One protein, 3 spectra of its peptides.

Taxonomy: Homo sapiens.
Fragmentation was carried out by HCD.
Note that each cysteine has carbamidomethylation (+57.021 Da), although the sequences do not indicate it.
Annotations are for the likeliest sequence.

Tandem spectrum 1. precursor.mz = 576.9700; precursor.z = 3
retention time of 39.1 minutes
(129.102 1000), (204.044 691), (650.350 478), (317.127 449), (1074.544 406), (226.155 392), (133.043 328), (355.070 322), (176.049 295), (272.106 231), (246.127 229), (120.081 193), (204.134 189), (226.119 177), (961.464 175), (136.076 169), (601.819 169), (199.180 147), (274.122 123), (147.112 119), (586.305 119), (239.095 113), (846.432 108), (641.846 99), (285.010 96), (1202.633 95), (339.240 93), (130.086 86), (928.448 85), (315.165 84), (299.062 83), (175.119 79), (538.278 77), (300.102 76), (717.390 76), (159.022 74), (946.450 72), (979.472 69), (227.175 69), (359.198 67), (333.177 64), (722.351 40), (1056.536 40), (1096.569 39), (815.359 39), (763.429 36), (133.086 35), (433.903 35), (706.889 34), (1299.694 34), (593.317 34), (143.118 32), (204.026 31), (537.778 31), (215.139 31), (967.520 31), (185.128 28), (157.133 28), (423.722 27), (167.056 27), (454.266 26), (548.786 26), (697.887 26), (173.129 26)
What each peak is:
y1 +K: 147.112
y2 +G: 204.134
y3 +E: 333.177
y6 +LRD: 717.390
y6^2: 359.198
y7 +E: 846.432
y7^2: 423.722
y8 +D: 961.464
y9 +L: 1074.544
y9^2: 537.778
y10 +K: 1202.633
y10^2: 601.819
y11 +P: 1299.694
y11^2: 650.350
y11^3: 433.903
y12^2 +L: 706.889
y13^2 +L: 763.429
b1 +[Carbamyl]-C: 204.044
b2 +L: 317.127
y1-H2O: 129.102
y1-NH3: 130.086
y3-H2O: 315.165
y9-H2O: 1056.536
y10-NH3^2: 593.317
y11-NH3^2: 641.846
y12-H2O^2: 697.887
a1: 176.049
LL-CO internal: 199.180
PK internal: 226.155
LL internal: 227.175
LPK internal: 339.240
PKLD internal: 454.266
immonium C(cam): 133.043
Candidate: [Carbamyl]-CLLPKLDELRDEGK - 0.99

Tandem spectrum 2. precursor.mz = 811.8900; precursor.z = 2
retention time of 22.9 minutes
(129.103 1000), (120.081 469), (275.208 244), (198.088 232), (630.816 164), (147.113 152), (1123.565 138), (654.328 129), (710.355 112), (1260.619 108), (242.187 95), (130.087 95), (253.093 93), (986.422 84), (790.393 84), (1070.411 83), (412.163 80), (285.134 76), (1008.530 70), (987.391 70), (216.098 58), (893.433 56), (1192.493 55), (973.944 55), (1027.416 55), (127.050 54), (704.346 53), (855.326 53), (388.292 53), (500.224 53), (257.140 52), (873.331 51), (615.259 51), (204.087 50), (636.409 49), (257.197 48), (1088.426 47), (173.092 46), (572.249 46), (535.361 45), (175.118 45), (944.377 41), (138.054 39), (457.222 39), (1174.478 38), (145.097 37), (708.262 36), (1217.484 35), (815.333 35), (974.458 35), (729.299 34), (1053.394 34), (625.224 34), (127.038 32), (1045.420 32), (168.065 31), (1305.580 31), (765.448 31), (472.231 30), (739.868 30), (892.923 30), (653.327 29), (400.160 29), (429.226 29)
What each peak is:
y1 +K: 147.113
y2 +K: 275.208
y3 +L: 388.292
y4 +F: 535.361
y5 +T: 636.409
y6 +E: 765.448
y8 +NE: 1008.530
y9 +D: 1123.565
y10 +H: 1260.619
y10^2: 630.816
y11^2 +F: 704.346
y12^2 +A: 739.868
b2 +[Carbamyl]-TA: 216.098
b4 +FH: 500.224
b5 +D: 615.259
b6 +N: 729.299
b8 +EE: 987.391
b9 +T: 1088.426
y1-H2O: 129.103
y1-NH3: 130.087
y2-H2O: 257.197
b2-H2O: 198.088
b9-H2O: 1070.411
b10-H2O: 1217.484
a4: 472.231
LK internal: 242.187
HD internal: 253.093
FH-CO internal: 257.140
FH internal: 285.134
FHD internal: 400.160
immonium F: 120.081
Candidate: [Carbamyl]-TAFHDNEETFLKK - 0.90

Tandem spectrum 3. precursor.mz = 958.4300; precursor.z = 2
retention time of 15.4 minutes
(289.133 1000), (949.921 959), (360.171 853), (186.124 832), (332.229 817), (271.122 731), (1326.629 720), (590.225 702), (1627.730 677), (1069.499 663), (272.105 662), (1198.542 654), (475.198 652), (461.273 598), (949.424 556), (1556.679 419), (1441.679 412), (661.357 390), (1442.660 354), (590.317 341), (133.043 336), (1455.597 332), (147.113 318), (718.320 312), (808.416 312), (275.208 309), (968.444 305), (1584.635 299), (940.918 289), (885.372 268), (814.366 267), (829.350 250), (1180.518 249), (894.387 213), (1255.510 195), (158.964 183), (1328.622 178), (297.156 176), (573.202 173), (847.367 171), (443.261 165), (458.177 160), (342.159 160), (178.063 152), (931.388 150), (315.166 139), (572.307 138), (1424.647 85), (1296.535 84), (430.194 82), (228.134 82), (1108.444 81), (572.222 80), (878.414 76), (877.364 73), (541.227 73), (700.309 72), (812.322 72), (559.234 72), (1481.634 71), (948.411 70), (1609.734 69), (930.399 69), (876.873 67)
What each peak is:
y1 +K: 147.113
y2 +K: 275.208
y3 +G: 332.229
y4 +E: 461.273
y5 +E: 590.317
y6 +A: 661.357
y7 +F: 808.416
y8 +C: 968.444
y9 +T: 1069.499
y10 +E: 1198.542
y11 +K: 1326.629
y12 +D: 1441.679
y13 +D: 1556.679
y14 +A: 1627.730
y14^2: 814.366
y15^2 +K: 878.414
b2 +CK: 289.133
b3 +A: 360.171
b4 +D: 475.198
b5 +D: 590.225
b6 +K: 718.320
b7 +E: 847.367
b8 +T: 948.411
b9 +C: 1108.444
b10 +F: 1255.510
b12 +AE: 1455.597
b13 +E: 1584.635
b15^2 +GK: 885.372
y4-H2O: 443.261
y5-H2O: 572.307
y12-NH3: 1424.647
y14-H2O: 1609.734
b2-H2O: 271.122
b2-NH3: 272.105
b3-H2O: 342.159
b4-NH3: 458.177
b5-NH3: 573.202
b6-H2O: 700.309
b7-H2O: 829.350
b8-H2O: 930.399
b8-NH3: 931.388
b14-H2O^2: 812.322
b15-NH3^2: 876.873
a1: 133.043
parent-H2O^2: 949.424
parent-NH3^2: 949.921
GK internal: 186.124
KAD internal: 315.166
KADD internal: 430.194
Candidate: CKADDKETCFAEEGKK - 0.99

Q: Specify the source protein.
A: Albumin (ALB, P02768).

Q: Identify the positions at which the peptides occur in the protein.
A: TAFHDNEETFLKK (149-161), CLLPKLDELRDEGK (201-214), CKADDKETCFAEEGKK (583-598).

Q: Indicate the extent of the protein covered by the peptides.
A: Sequence coverage: 43/609 residues, 7%.